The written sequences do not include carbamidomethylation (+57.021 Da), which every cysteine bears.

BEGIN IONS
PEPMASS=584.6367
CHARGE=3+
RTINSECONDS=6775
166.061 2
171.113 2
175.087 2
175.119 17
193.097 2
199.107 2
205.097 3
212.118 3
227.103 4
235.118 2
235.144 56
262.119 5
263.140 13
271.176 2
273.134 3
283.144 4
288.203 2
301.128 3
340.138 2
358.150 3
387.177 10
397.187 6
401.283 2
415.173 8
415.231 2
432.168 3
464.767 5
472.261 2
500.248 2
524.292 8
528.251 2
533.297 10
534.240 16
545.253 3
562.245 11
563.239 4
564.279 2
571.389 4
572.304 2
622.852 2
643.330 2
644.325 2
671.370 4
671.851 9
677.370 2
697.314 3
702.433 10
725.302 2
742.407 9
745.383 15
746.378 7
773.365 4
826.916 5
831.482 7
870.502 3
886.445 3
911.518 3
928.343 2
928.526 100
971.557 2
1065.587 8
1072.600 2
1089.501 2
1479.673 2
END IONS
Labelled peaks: 175.119 -> y1 | 288.203 -> y2 | 401.283 -> y3 | 571.389 -> y5 | 702.433 -> y6 | 831.482 -> y7 | 928.526 -> y8 | 464.767 -> y8^2 | 1065.587 -> y9 | 533.297 -> y9^2 | 671.851 -> y12^2 | 745.383 -> y13^2 | 826.916 -> y14^2 | 263.140 -> b2 | 271.176 -> y2-NH3 | 524.292 -> y9-H2O^2 | 235.144 -> a2 | 171.113 -> internal-GL | 199.107 -> internal-PE-CO | 205.097 -> internal-FG | 227.103 -> internal-PE | 235.118 -> internal-HP | 262.119 -> internal-FGG | 273.134 -> internal-YH-CO | 301.128 -> internal-YH | 358.150 -> internal-GYH | 415.173 -> internal-GGYH | 528.251 -> internal-PEMGL
Best match: VYFGGYHPEMGLLLR
Probability: 99%
Calculated monoisotopic mass: 1750.8865 Da
Mass error: +1.0 ppm
Explained intensity: 70%
Bond coverage: 11 of 14
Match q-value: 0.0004
From protein: Leucine/isoleucine/valine transporter subunit, periplasmic-binding component of ABC superfamily (livK1, Q1LKG9)
Organism: Cupriavidus metallidurans
Neutral mass: 1750.888 Da
Cleavage: one end was not made by the enzyme
Order not fixed by the main ion series: G4-Y6, G11-L12

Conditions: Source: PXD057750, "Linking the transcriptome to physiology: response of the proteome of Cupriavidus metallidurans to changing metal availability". Sample organism: Cupriavidus metallidurans CH34. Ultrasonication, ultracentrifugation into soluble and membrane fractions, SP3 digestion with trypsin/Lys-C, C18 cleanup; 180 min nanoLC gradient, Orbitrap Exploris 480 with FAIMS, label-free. The sample: medium: Tris-buffered mineral salt medium with sodium gluconate. enzyme=trypsin. MS2 spectra: HCD, acquired on Orbitrap Exploris 480.